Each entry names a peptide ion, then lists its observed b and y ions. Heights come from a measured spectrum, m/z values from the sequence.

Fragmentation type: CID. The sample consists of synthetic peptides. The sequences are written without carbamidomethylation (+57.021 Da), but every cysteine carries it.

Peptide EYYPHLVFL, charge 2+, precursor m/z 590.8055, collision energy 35
279.170	999	y2
293.113	53	b2
378.239	26	y3
444.753	158	y7++
456.177	197	b3
491.323	13	y4
525.258	408	b8++
526.284	92	y8++
628.382	39	y5
725.434	368	y6
803.372	13	b6
888.498	171	y7
902.441	210	b7
1049.509	79	b8
1051.561	13	y8

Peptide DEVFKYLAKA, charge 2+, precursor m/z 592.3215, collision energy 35
218.150	140	y2
245.077	799	b2
289.187	130	y3
344.145	370	b3
347.218	40	y6++
391.690	20	b6++
402.271	100	y4
420.753	100	y7++
448.232	10	b7++
470.287	999	y8++
483.750	40	b8++
491.214	150	b4
534.808	759	y9++
547.798	130	b9++
565.334	410	y5
619.309	50	b5
693.429	450	y6
782.372	160	b6
840.498	999	y7
895.456	370	b7
939.566	290	y8
966.493	869	b8
1094.588	10	b9

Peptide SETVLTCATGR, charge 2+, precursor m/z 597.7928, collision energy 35
217.082	83	b2
232.140	229	y2
318.130	104	b3
333.188	208	y3
389.697	83	y7++
404.225	166	y4
417.198	187	b4
489.755	229	y9++
530.282	395	b5
564.256	458	y5
631.330	187	b6
665.304	999	y6
778.388	999	y7
791.360	62	b7
862.398	125	b8
877.456	229	y8
963.445	250	b9
978.504	291	y9
1020.467	42	b10

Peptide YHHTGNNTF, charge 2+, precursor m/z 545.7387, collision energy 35
166.086	20	y1
267.134	80	y2
301.130	140	b2
381.177	20	y3
412.675	90	b7++
438.188	60	b3
463.199	999	b8++
464.207	70	y8++
495.220	20	y4
539.236	30	b4
596.258	20	b5
653.289	40	y6
710.300	50	b6
790.348	80	y7
824.343	100	b7
925.391	20	b8

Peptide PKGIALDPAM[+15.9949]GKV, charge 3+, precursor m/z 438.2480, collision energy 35
226.155	10	b2
290.694	50	b6++
303.203	30	y3
309.668	999	y6++
348.208	529	b7++
367.181	170	y7++
396.261	40	b4
423.723	30	y8++
432.253	10	b9++
450.238	80	y4
459.242	10	y9++
467.298	40	b5
505.771	30	b10++
521.275	60	y5
534.281	20	b11++
580.382	110	b6
598.329	300	b12++
618.328	509	y6
695.409	360	b7
733.355	80	y7

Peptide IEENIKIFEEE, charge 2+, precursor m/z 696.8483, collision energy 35
243.134	180	b2
277.103	130	y2
372.177	70	b3
406.146	130	y3
486.219	170	b4
553.214	290	y4
558.800	50	b9++
575.785	50	y9++
599.304	639	b5
623.322	460	b10++
640.306	50	y10++
666.298	290	y5
727.398	140	b6
794.393	999	y6
840.483	480	b7
907.477	180	y7
987.551	519	b8
1021.520	250	y8
1116.594	569	b9
1150.563	589	y9
1245.636	230	b10
1279.605	40	y10

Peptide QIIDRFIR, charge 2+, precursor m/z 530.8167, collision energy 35
175.119	428	y1
296.190	999	y4++
435.271	285	y3
470.261	285	b4
591.373	856	y4
886.515	428	b7

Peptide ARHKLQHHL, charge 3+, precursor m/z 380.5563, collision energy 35
132.102	77	y1
228.146	46	b2
247.153	338	b4++
267.643	31	y4++
269.161	292	y2
303.695	476	b5++
324.185	184	y5++
365.204	476	b3
367.725	61	b6++
388.232	15	y6++
406.220	46	y3
436.254	999	b7++
456.762	61	y7++
493.299	77	b4
504.784	938	b8++
534.278	92	y4
534.812	15	y8++
647.362	77	y5
734.442	15	b6

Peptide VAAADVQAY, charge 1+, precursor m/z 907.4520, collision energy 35
313.187	10	b4
381.177	50	y3
428.214	100	b5
480.245	20	y4
527.282	270	b6
595.272	20	y5
655.341	619	b7
666.309	40	y6
726.378	999	b8
737.346	80	y7
808.384	20	y8

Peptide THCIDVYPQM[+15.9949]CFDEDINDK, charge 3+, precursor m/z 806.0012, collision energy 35
376.183	20	y3
578.235	10	y9++
604.294	20	y5
631.271	40	b10++
651.753	50	y10++
711.286	30	b11++
715.782	10	y11++
726.324	140	b6
733.336	30	y6
764.308	999	y12++
784.820	80	b12++
842.334	10	b13++
845.840	240	y13++
848.363	40	y7
889.387	509	b7
895.374	20	y14++
906.855	20	b14++
952.888	20	y15++
964.368	30	b15++
995.432	30	y8
1020.910	40	b16++
1077.932	30	b17++
1114.499	20	b9
1135.445	10	b18++
1155.462	40	y9
1302.498	20	y10
1527.609	20	y12

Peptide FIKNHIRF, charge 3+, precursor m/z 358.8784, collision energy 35
166.086	194	y1
261.160	111	b2
286.669	83	y4++
320.682	83	b5++
322.187	139	y2
343.690	139	y5++
377.224	55	b6++
407.738	999	y6++
435.271	166	y3
455.275	83	b7++
464.280	416	y7++
572.330	28	y4
686.373	55	y5

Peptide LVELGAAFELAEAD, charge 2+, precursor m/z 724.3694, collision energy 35
205.082	115	y2
334.124	192	y3
342.202	154	b3
405.162	192	y4
455.286	231	b4
512.308	154	b5
518.246	500	y5
583.345	692	b6
647.288	615	y6
654.382	883	b7
794.357	999	y7
801.451	692	b8
865.394	730	y8
930.493	538	b9
936.431	115	y9
993.452	154	y10
1043.577	384	b10
1106.536	192	y11
1114.614	423	b11
1243.657	692	b12
1314.694	38	b13